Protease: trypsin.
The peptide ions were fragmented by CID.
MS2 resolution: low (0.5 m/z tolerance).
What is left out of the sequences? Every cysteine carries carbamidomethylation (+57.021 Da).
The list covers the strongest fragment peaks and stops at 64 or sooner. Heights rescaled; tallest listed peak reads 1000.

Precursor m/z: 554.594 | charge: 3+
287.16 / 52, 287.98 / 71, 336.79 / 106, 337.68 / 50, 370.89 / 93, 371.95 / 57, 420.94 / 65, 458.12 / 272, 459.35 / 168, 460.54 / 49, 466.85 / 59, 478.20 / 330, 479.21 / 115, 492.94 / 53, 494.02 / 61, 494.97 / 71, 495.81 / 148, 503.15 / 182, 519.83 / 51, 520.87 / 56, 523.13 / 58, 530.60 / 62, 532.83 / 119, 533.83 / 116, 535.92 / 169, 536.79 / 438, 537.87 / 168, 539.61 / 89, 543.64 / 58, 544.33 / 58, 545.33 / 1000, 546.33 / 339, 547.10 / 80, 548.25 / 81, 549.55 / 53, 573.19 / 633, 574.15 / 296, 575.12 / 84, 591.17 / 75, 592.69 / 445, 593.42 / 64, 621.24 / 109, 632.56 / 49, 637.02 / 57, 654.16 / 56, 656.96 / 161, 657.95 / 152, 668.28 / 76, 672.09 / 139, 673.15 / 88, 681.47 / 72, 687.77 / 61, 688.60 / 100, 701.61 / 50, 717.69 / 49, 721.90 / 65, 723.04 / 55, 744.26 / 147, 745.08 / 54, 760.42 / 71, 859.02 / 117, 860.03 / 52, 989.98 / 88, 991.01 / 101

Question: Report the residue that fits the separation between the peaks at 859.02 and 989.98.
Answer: Measured gap 130.96 versus residue mass 131.04: a match to methionine (M).

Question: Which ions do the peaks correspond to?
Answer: y2 287.98; y6^2 336.79; y4 458.12; b8^2 495.81; y9^2 503.15; b9^2 545.33; y5 573.19; y5+i 574.15; y6-H2O 654.16; b5 656.96; y6 672.09; b12^2 687.77; b13^2 or b6 744.26; b7 859.02; b7+i 860.03; b8 989.98

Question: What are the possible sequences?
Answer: SFCYVSDMVDGLIR (secure, 98%)

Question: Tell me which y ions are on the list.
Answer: y2, y4, y5, y6 and y9.